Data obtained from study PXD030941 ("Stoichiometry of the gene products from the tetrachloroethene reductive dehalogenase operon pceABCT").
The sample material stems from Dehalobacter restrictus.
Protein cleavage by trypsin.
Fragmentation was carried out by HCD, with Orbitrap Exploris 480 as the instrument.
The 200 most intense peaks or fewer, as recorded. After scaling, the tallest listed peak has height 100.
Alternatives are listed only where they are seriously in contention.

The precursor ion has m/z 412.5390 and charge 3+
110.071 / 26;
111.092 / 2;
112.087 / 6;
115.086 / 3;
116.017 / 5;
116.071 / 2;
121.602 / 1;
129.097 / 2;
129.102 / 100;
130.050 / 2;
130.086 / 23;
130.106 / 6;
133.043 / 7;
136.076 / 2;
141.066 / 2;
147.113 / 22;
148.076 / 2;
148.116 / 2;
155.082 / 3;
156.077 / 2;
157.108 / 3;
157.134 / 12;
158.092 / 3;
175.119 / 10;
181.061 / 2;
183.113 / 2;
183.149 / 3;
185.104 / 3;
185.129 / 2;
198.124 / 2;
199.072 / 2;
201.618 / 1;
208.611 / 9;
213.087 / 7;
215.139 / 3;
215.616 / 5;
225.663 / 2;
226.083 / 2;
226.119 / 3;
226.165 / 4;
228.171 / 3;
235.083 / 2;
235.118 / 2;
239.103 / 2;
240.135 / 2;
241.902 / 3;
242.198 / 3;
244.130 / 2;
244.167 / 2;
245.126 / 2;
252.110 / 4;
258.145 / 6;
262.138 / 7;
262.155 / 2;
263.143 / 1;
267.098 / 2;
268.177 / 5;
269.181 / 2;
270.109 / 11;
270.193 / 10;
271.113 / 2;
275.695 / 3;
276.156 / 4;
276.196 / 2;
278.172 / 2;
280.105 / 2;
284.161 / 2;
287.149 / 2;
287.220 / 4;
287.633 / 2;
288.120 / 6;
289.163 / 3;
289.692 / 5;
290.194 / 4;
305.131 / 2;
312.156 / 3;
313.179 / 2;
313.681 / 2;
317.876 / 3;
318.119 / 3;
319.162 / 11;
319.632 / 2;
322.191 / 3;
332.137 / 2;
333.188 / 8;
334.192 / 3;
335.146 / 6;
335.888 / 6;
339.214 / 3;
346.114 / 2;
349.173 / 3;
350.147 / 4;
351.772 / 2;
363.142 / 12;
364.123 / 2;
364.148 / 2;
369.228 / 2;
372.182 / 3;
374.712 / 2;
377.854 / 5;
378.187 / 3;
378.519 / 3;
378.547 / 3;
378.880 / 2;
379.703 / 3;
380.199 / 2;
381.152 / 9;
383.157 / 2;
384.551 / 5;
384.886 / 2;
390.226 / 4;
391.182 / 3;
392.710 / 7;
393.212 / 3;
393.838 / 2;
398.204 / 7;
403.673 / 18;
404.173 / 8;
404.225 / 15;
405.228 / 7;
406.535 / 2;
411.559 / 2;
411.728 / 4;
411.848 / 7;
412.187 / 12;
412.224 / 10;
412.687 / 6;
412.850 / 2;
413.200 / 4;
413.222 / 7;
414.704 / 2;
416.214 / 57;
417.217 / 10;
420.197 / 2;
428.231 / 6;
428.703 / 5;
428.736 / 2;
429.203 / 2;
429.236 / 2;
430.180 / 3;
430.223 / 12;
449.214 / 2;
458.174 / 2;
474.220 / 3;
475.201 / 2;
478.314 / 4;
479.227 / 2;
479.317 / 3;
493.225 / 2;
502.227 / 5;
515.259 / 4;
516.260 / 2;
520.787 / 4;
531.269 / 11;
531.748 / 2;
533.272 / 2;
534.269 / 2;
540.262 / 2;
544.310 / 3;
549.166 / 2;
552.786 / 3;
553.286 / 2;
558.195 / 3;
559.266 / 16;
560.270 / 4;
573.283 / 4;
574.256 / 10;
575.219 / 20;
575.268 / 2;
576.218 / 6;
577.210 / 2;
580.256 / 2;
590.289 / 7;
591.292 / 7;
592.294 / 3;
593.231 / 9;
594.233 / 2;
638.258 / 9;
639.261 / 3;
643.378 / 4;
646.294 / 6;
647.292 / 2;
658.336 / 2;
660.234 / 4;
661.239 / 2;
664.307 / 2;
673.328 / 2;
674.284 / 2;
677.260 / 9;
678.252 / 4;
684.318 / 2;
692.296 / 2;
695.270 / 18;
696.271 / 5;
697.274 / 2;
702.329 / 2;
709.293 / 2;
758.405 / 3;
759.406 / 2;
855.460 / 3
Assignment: ENHPDVKPGDK, very high
Theoretical neutral mass: 1234.5942 Da; Protein's organism: Dehalobacter restrictus; Measured neutral mass: 1234.595 Da; Order not fixed by the main ion series: E1-H3
Explained peaks: [(110.071, "imm(H)"), (129.102, "y1-H2O"), (130.086, "y1-NH3"), (130.106, "y1-H2O isotope"), (147.113, "y1"), (148.116, "y1 isotope"), (208.611, "y4++"), (226.083, "b2-H2O"), (244.130, "y2-H2O"), (262.138, "y2"), (263.143, "y2 isotope"), (270.109, "PGD internal"), (271.113, "PGD internal isotope"), (312.156, "PDV internal"), (319.162, "y3"), (322.191, "y6++"), (350.147, "HPD internal"), (363.142, "b3-H2O"), (364.123, "b3-NH3"), (364.148, "b3-H2O isotope"), (379.703, "y7++"), (381.152, "b3"), (398.204, "y4-H2O"), (406.535, "p-H2O+++"), (416.214, "y4"), (417.217, "y4 isotope"), (428.231, "y8++"), (428.736, "y8++ isotope"), (429.236, "y8++ 2nd isotope"), (449.214, "HPDV internal"), (479.227, "b9-NH3++"), (544.310, "y5"), (575.219, "b5-H2O"), (576.218, "b5-H2O isotope"), (593.231, "b5"), (594.233, "b5 isotope"), (643.378, "y6"), (664.307, "a6"), (674.284, "b6-H2O"), (692.296, "b6"), (758.405, "y7"), (759.406, "y7 isotope"), (855.460, "y8")]
Another precursor seems to contribute: KRPLM(ox)GEAASR [z=3] - y1 175.119, y3 333.188, y4 404.225, y5 533.272, y6 590.289